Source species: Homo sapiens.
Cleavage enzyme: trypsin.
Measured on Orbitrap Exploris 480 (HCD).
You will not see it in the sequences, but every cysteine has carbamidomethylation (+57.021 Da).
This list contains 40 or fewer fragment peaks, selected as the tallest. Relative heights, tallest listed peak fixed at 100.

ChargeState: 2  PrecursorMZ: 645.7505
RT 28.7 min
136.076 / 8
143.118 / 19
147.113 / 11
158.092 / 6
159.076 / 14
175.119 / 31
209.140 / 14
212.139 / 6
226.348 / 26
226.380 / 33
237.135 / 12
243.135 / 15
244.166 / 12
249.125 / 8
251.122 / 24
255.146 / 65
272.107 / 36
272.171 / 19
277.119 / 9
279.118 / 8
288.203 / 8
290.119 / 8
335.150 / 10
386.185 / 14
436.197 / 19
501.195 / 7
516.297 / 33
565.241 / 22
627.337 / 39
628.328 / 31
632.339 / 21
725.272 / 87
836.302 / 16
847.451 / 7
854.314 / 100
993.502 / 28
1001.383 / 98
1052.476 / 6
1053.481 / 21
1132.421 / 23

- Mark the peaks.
  y1 +R 175.12, y2 +C 335.15, y3 +T 436.20, y4 +E 565.24, y5 +C 725.27, y6 +E 854.31, y7 +F 1001.38, y7^2 501.20, y8 +M 1132.42, b2 +GT 159.08, b3 +M 290.12, y1-17 158.09, y6-18 836.30, b3-18 272.11, int FE-28 249.13, int MF-28 251.12, int FE 277.12, int MF 279.12

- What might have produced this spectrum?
  GTMFECETCR (confidence 0.99)